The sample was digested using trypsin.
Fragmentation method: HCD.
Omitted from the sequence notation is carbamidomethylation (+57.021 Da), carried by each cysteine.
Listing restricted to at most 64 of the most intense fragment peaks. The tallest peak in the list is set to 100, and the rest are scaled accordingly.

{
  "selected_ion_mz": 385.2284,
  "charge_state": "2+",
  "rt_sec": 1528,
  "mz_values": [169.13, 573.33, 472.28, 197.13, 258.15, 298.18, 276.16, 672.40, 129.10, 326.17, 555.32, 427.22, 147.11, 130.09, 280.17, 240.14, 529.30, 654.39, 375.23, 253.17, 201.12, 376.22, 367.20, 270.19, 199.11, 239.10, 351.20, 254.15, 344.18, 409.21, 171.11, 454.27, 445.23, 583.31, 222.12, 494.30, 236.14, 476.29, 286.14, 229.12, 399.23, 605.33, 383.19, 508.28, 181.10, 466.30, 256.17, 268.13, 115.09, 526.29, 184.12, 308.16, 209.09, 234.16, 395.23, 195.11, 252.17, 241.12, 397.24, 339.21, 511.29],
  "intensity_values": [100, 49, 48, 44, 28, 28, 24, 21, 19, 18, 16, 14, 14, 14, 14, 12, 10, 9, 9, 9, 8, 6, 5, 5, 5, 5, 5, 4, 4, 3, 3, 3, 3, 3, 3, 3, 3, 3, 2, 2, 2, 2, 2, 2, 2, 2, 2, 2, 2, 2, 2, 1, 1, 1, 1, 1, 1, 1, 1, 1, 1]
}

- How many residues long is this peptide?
  The peptide has 7 residues.

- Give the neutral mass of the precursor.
  (m/z − 1.00728) × 2 = 768.442 Da.

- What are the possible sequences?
  PVTPVEK
Estimated confidence: 0.99

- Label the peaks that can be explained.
  y1-H2O (129.10) | y1-NH3 (130.09) | y1 (147.11) | a2 (169.13) | internal TP-CO (171.11) | internal TP-H2O (181.10) | b2 (197.13) | internal TP (199.11) | internal VT (201.12) | internal VE (229.12) | y2-H2O (258.15) | y2 (276.16) | b3-H2O (280.17) | b3 (298.18) | internal PVE-H2O (308.16) | internal PVE (326.17) | y3 (375.23) | p-H2O^2+ (376.22) | b4 (395.23) | internal VTPV (397.24) | internal TPVE (427.22) | y4-H2O (454.27) | a5 (466.30) | y4 (472.28) | b5-H2O (476.29) | b5 (494.30) | y5-H2O (555.32) | y5 (573.33) | b6-H2O (605.33) | y6-H2O (654.39) | y6 (672.40)

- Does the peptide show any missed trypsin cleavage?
  No missed cleavages.

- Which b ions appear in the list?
  b2, b3, b4 and b5.

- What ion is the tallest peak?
  Peak at m/z 169.13, assigned a2: the first 2 residues (PV), charge 1+, minus CO.

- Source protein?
  Ciliary microtubule inner protein 1 (CIMIP1, Q9H1P6), residues 75 to 81.